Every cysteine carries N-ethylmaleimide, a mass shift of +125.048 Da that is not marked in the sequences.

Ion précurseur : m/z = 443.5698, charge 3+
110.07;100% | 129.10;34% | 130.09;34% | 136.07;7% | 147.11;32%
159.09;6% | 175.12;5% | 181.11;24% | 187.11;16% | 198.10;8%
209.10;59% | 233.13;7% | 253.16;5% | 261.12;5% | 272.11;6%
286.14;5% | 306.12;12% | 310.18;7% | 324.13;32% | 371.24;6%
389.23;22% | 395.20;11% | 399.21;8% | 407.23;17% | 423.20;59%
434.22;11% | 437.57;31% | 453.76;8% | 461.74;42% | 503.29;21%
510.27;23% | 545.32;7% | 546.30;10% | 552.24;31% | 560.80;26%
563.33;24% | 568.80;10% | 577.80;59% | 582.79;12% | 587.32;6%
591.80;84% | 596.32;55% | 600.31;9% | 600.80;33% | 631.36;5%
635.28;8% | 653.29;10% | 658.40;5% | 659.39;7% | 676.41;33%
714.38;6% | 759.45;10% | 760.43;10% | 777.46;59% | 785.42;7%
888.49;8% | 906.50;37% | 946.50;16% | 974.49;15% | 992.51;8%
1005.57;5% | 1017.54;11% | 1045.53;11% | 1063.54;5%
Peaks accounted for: 147.11 = y1, 310.18 = y2, 407.23 = y3, 563.33 = y4, 676.41 = y5, 777.46 = y6, 389.23 = y6^2+, 906.50 = y7, 453.76 = y7^2+, 1005.57 = y8, 503.29 = y8^2+, 560.80 = y9^2+, 596.32 = y10^2+, 209.10 = b2, 324.13 = b3, 423.20 = b4, 552.24 = b5, 653.29 = b6, 461.74 = b8^2+, 510.27 = b9^2+, 591.80 = b10^2+, 129.10 = y1-18, 130.09 = y1-17, 545.32 = y4-18, 546.30 = y4-17, 659.39 = y5-17, 759.45 = y6-18, 760.43 = y6-17, 888.49 = y7-18, 587.32 = y10-18^2+, 306.12 = b3-18, 635.28 = b6-18, 582.79 = b10-18^2+, 181.11 = a2, 395.20 = a4, 437.57 = precursor-18^3+, 233.13 = internal PY-28, 261.12 = internal PY, 286.14 = internal ADV, 371.24 = internal TLR, 110.07 = imm(H), 136.07 = imm(Y)
Possible sequences:
1) HADVETLRPYK (0.99)
Modifications: none
Molecular formula: C59H93N17O18
Monoisotopic mass: 1327.6884 Da
Error: -0.7 ppm
Share of listed intensity explained: 80%
Cleavages seen: 10 of 10
Precursor neutral mass: 1327.688 Da
Residues whose order the peaks leave open: none

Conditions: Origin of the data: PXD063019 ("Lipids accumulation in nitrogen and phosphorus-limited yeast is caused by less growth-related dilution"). Organisms in this study: Yarrowia lipolytica and Rhodotorula toruloides. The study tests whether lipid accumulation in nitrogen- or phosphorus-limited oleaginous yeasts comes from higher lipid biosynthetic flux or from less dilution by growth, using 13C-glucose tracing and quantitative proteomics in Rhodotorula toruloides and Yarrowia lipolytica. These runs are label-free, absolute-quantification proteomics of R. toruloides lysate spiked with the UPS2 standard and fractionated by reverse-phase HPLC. Conditions of this sample: strain: IFO0880; material: cells; method: label-free data-dependent acquisition, Orbitrap Fusion Lumos. The digesting enzyme was trypsin. The spectra were recorded with HCD fragmentation.